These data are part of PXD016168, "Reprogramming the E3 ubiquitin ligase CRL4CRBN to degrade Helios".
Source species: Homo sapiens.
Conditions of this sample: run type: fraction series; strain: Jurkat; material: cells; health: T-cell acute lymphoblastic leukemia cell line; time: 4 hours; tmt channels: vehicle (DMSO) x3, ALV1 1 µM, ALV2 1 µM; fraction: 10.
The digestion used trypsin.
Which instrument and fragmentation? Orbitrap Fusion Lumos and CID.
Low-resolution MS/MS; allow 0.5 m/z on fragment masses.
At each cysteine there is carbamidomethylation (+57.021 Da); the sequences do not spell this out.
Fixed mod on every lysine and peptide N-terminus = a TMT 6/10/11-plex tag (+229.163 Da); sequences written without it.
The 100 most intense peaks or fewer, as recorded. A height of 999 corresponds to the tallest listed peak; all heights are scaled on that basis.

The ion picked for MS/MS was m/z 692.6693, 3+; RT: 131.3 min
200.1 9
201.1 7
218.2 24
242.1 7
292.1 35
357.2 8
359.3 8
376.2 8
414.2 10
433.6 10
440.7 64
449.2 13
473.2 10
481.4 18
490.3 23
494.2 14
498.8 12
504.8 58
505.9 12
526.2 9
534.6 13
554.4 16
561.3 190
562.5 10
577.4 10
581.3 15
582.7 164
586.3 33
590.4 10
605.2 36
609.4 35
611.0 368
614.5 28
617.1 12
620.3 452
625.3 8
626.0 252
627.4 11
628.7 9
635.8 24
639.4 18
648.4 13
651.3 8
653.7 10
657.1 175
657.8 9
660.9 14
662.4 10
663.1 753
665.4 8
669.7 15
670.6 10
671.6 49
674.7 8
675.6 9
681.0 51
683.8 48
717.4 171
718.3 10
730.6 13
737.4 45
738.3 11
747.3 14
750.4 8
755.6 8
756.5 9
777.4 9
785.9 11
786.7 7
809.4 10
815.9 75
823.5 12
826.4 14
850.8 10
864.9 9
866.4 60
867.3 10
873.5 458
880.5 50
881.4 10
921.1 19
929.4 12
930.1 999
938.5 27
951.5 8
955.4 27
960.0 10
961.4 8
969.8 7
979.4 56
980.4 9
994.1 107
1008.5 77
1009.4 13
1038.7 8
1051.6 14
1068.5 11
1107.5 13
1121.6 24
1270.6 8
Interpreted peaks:
m/z 218.2: y2 +QA
m/z 292.1: y5++ +HDL
m/z 955.4: y8 +EQD
m/z 586.3: b3 +NEL
m/z 717.4: b4 +M
m/z 880.5: b5 +Y
m/z 1008.5: b6 +Q
m/z 1121.6: b7 +L
m/z 561.3: b7++
m/z 626.0: b8++ +E
m/z 815.9: b11++ +QDH
m/z 873.5: b12++ +D
m/z 930.1: b13++ +L
m/z 994.1: b14++ +Q
m/z 938.5: y8-NH3
m/z 671.6: y11-H2O++
m/z 718.3: b4 isotope
m/z 881.4: b5 isotope
m/z 1009.4: b6 isotope
Sequence: NELMYQLEQDHDLQA, 99%
Modifications: only the fixed ones | Theoretical neutral mass: 2074.9833 Da | Protein: ATP-dependent RNA helicase A (DHX9, Q08211) | Neutral mass: 2074.986 Da